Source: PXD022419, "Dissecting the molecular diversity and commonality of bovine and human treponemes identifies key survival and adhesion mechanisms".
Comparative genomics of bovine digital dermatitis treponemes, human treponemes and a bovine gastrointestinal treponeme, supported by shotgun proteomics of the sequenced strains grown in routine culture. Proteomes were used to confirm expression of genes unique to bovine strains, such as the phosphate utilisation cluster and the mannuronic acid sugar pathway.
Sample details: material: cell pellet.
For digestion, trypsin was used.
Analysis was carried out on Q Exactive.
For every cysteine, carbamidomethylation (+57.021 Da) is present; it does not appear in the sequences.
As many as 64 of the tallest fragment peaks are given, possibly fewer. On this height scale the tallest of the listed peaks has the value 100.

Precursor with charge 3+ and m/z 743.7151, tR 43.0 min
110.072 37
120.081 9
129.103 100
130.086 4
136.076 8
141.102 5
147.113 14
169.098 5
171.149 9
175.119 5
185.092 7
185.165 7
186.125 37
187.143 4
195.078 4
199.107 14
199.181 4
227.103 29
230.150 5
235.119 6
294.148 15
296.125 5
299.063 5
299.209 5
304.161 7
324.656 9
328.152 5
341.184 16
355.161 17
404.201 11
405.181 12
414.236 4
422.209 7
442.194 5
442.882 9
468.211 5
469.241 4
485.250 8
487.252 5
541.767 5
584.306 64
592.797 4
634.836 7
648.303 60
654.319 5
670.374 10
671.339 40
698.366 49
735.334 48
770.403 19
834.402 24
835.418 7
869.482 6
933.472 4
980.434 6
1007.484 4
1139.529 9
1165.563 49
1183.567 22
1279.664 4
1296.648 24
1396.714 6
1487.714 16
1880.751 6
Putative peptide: GKIDFHPETGTLVVSPEQM(ox)K 99%
Mods: oxidation on M19 | Molecular formula: C98H157N25O32S | Calculated mass: 2228.1147 Da | Intensity explained: 80% | Backbone bonds with an ion: 13 of 19 | From protein: Outer membrane protein beta-barrel domain-containing protein (FUT82_05695, A0AAE6M798) | Position in protein: 183-202
Fragment ions: 110.072: imm. H | 120.081: imm. F | 129.103: y1-H2O | 130.086: y1-NH3 | 141.102: b3-H2O^2 | 147.113: y1 | 169.098: b2-NH3 | 185.092: internal SP | 186.125: b2 | 199.107: b4-NH3^2 | 227.103: internal PE | 230.150: y2-CH4SO | 235.119: internal HP | 294.148: y2 | 299.209: b3 | 324.656: y5^2 | 328.152: internal PET | 355.161: internal PEQ | 405.181: y3-NH3 | 414.236: b4 | 422.209: y3 | 442.194: internal SPEQ | 487.252: y4-CH4SO | 541.767: b10^2 | 584.306: y5-CH4SO | 648.303: y5 | 671.339: y6-CH4SO | 698.366: b6 | 735.334: y6 | 770.403: y7-CH4SO | 834.402: y7 | 933.472: y8 | 1007.484: b9-H2O | 1165.563: b11-H2O | 1183.567: b11 | 1296.648: b12